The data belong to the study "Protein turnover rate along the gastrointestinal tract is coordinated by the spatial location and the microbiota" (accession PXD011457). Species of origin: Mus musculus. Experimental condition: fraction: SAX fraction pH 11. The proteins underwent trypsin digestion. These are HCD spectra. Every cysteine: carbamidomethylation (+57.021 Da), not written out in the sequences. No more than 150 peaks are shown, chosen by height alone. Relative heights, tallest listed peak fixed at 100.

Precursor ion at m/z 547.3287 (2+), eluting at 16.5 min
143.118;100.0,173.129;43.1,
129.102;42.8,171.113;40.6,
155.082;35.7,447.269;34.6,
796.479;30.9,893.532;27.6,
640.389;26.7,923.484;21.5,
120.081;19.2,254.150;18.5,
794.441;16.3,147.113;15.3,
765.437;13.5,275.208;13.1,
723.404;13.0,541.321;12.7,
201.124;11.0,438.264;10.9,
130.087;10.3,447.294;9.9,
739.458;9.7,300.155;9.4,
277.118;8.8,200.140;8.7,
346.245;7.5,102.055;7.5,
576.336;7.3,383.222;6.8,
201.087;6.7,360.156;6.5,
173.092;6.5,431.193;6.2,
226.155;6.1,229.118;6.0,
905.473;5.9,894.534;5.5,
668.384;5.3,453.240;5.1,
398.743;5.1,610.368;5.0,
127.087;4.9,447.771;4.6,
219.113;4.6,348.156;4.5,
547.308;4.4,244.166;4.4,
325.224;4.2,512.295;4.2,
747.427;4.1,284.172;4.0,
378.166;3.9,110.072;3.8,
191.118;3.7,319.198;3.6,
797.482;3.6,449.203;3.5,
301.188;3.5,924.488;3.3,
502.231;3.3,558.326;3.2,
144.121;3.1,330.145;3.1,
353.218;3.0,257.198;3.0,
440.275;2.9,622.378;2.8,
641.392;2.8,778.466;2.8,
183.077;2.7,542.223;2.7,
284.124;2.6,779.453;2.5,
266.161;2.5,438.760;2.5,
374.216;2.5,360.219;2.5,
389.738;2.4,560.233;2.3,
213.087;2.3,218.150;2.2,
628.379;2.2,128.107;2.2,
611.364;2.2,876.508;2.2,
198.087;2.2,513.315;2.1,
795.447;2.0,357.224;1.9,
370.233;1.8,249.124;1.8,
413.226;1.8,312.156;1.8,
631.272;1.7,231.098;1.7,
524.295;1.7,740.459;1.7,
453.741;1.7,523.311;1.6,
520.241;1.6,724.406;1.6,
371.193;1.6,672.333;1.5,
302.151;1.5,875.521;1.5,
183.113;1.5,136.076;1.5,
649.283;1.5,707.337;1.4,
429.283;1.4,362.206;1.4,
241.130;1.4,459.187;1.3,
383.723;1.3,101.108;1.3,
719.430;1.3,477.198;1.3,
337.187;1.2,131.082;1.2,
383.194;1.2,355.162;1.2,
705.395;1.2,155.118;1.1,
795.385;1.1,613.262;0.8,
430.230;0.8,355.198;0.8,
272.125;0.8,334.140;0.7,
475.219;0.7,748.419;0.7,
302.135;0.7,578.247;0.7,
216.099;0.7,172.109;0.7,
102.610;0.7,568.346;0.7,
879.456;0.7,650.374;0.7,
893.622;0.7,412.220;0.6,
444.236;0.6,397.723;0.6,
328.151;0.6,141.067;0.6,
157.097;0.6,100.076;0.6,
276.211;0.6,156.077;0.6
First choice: SLPGVVTRHK (0.99)
Calculated monoisotopic mass: 1092.6404 Da; Precursor error: +2.3 ppm; Intensity explained: 40%; Species: Mus musculus; Precursor neutral mass: 1092.643 Da; Order taken from the database: S1-L2
Annotated peaks:
101.108 → imm K
110.072 → imm H
129.102 → y1-H2O
130.087 → y1-NH3
147.113 → y1
173.129 → a2
183.113 → b2-H2O
201.124 → b2
254.150 → int PGV
266.161 → y2-H2O
284.172 → y2
337.187 → b4-H2O
353.218 → int PGVV
355.198 → b4
357.224 → int VTR
370.233 → y6 2+
389.738 → y7-H2O 2+
398.743 → y7 2+
438.264 → y8-H2O 2+
438.760 → y8-NH3 2+
440.275 → y3
447.269 → y8 2+
447.771 → y8 2+ M+1
523.311 → y4-H2O
524.295 → y4-NH3
541.321 → y4
610.368 → int PGVVTR
622.378 → y5-H2O
640.389 → y5
641.392 → y5 M+1
739.458 → y6
740.459 → y6 M+1
778.466 → y7-H2O
779.453 → y7-NH3
796.479 → y7
797.482 → y7 M+1
875.521 → y8-H2O
876.508 → y8-NH3
893.532 → y8
894.534 → y8 M+1
Looks chimeric with: AVEAFETAKK, 2+, precursor 547.30. Ions: b2 171.113, y2 275.208, b3 300.155, y3 346.245, b4 371.193, y4 447.294, y5 576.336, y6 723.404, y7 794.441, y8 923.484